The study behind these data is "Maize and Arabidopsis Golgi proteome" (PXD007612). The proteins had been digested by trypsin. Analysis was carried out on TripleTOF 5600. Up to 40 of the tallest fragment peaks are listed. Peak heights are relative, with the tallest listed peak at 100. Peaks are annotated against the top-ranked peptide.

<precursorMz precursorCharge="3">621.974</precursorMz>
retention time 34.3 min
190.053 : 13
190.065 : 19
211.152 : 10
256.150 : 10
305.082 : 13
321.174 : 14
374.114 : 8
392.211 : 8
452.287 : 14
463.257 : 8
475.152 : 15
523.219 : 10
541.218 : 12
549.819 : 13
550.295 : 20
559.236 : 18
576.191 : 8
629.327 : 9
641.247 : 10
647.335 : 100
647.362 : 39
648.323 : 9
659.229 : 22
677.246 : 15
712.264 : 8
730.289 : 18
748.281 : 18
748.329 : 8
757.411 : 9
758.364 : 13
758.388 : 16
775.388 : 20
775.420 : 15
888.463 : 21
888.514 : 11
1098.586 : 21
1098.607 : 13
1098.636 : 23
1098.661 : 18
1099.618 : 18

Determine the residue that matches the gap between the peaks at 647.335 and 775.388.
Spacing 128.053 -> glutamine (Q), residue mass 128.059.

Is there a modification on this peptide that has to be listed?
Yes, acetylation on the N-terminus and oxidation on M1.

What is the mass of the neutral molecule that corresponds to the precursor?
That works out to 1862.900 Da: (m/z − 1.00728) × 3.

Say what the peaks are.
321.174 (y3 +SSK), 392.211 (y4 +A), 463.257 (y5 +A), 550.295 (y6 +S), 647.335 (y7 +P), 775.388 (y8 +Q), 888.463 (y9 +L), 1098.607 (y11 +PL), 549.819 (y11++), 190.053 (b1 +[Acetyl]-M[Oxidation]), 305.082 (b2 +D), 629.327 (y7-H2O), 757.411 (y8-H2O), 758.364 (y8-NH3), 374.114 (b3-H2O), 475.152 (b4-H2O), 576.191 (b5-H2O), 677.246 (b6-H2O), 748.281 (b7-H2O), 452.287 (int PLLQ)

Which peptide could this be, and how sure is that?
[Acetyl]-M[Oxidation]DSTTTAPLLQPSAASSK
Match confidence: very high
Other candidates: none

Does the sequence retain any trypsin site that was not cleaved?
No site was missed.